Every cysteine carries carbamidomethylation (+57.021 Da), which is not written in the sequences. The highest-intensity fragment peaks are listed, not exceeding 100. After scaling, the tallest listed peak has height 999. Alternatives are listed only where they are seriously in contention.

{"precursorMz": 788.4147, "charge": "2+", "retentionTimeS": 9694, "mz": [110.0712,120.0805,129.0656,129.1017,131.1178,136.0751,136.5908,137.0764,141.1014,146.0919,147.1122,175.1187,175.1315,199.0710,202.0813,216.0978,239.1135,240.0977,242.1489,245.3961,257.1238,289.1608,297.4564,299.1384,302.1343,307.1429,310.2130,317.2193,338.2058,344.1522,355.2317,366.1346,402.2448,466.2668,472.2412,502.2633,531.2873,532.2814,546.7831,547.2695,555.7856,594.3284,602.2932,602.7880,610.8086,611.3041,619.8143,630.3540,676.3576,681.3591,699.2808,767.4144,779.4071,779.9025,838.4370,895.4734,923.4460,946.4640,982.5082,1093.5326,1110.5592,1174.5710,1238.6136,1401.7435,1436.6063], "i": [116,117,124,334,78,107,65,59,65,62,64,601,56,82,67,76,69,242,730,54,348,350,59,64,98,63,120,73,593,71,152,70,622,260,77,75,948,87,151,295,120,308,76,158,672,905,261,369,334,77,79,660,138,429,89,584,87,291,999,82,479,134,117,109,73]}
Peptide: (pyro)-QIIQQSGAHVELNR (99%)
Precursor error: -1.1 ppm
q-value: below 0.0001
Protein: K Homology domain-containing protein (TRIADDRAFT_53440, B3RP85)
Peaks accounted for: 175.1187 -> y1 | 289.1608 -> y2 | 402.2448 -> y3 | 531.2873 -> y4 | 630.3540 -> y5 | 767.4144 -> y6 | 838.4370 -> y7 | 895.4734 -> y8 | 982.5082 -> y9 | 1110.5592 -> y10 | 555.7856 -> y10^2 | 1238.6136 -> y11 | 619.8143 -> y11^2 | 676.3576 -> y12^2 | 338.2058 -> b3 | 466.2668 -> b4 | 594.3284 -> b5 | 681.3591 -> b6 | 946.4640 -> b9 | 1174.5710 -> b11 | 1093.5326 -> y10-17 | 546.7831 -> y10-18^2 | 547.2695 -> y10-17^2 | 610.8086 -> y11-18^2 | 611.3041 -> y11-17^2 | 310.2130 -> a3 | 779.4071 -> parent-18^2 | 779.9025 -> parent-17^2 | 129.0656 -> int GA | 216.0978 -> int QS | 242.1489 -> int IQ | 257.1238 -> int QQ | 355.2317 -> int IIQ | 110.0712 -> Imm-H

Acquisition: The sample was taken from Trichoplax sp. H2. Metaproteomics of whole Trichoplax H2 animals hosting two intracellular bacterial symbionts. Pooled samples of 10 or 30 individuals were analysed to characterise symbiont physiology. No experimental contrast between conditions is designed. Recorded for this sample: material: whole animals. Proteins were cut into peptides with trypsin. Instrument used: Q Exactive. Fragmentation used: HCD.